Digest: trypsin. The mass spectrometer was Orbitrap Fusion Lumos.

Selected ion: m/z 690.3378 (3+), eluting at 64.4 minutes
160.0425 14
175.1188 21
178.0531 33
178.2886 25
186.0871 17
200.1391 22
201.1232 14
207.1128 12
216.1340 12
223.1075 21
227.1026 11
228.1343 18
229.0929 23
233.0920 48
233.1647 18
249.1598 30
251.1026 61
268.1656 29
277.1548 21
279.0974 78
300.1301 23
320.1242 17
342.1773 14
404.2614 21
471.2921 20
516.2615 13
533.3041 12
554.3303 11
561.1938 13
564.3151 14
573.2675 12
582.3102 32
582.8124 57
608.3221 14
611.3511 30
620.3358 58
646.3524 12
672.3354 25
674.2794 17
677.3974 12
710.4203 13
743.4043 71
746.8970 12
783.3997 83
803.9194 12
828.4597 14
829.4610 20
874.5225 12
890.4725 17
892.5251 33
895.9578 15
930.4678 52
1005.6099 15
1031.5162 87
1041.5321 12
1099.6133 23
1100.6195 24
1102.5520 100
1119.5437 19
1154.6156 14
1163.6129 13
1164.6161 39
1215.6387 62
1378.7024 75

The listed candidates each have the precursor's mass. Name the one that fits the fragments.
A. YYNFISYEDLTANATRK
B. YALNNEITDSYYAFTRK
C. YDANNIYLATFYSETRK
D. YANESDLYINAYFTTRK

C, peptide YDANNIYLATFYSETRK.

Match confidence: almost certain
Peaks accounted for: 186.0871 internal AN | 200.1391 internal NI-CO | 228.1343 internal NI | 229.0929 internal NN | 249.1598 internal IY-CO | 251.1026 a(2) | 277.1548 internal IY | 279.0974 b(2) | 300.1301 internal ANN | 342.1773 internal NNI | 404.2614 y(3) | 516.2615 y(8)^2 | 533.3041 y(4) | 561.1938 b(5)-NH3 | 608.3221 y(10)^2 | 620.3358 y(5) | 674.2794 b(6)-NH3 | 783.3997 y(6) | 895.9578 y(15)^2 | 930.4678 y(7) | 1031.5162 y(8) | 1102.5520 y(9) | 1215.6387 y(10) | 1378.7024 y(11)